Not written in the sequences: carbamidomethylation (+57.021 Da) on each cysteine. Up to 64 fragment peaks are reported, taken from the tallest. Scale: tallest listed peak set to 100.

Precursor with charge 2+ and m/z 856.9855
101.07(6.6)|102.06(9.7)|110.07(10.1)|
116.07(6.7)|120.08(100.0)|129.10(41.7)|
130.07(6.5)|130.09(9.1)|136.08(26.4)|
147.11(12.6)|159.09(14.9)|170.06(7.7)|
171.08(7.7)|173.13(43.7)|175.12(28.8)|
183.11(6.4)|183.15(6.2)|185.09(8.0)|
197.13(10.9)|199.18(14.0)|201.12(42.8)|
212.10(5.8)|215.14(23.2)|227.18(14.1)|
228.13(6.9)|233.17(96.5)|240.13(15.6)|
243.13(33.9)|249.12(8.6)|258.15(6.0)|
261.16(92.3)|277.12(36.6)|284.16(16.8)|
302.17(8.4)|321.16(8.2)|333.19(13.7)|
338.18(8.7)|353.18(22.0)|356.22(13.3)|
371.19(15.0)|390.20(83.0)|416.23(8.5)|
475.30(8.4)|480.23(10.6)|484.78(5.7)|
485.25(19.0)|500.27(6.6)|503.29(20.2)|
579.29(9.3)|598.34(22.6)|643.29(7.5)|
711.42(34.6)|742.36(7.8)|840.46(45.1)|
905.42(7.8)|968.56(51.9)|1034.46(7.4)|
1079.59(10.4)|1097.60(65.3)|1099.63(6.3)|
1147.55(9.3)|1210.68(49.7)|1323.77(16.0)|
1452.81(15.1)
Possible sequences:
1. LFELLEKEILFYR (very strong)
Elemental formula: C84H129N17O21
Monoisotopic mass: 1711.9549 Da
Bonds covered: 10 of 12
Source protein: SWI/SNF-related matrix-associated actin-dependent regulator of chromatin subfamily A member 5 (SMARCA5, O60264)
Observed mass: 1711.956 Da
Residues the ladder does not order: L1-F2, F11-Y12
Marked peaks:
102.06  immonium E
120.08  immonium F
136.08  immonium Y
175.12  y1
199.18  internal LL-CO
215.14  internal EL-CO
227.18  internal LL
233.17  a2
240.13  internal EK-H2O
243.13  internal EL
249.12  internal FE-CO
258.15  internal EK
261.16  b2
277.12  internal FE
321.16  y2-NH3
356.22  internal ELL
390.20  b3
475.30  a4
484.78  y7(2+)
485.25  y3
500.27  internal LEKE
503.29  b4
598.34  y4
711.42  y5
840.46  y6
968.56  y7
1079.59  y8-H2O
1097.60  y8
1210.68  y9
1323.77  y10
1452.81  y11

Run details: organism=Homo sapiens. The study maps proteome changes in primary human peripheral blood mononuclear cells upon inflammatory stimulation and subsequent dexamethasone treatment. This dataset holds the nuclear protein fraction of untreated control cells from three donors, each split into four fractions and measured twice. The sample: material: peripheral blood mononuclear cells; treatment: untreated control; extract: nuclear proteins; method: Q Exactive LC-MS/MS. For digestion, trypsin was used. Ions fragmented via HCD.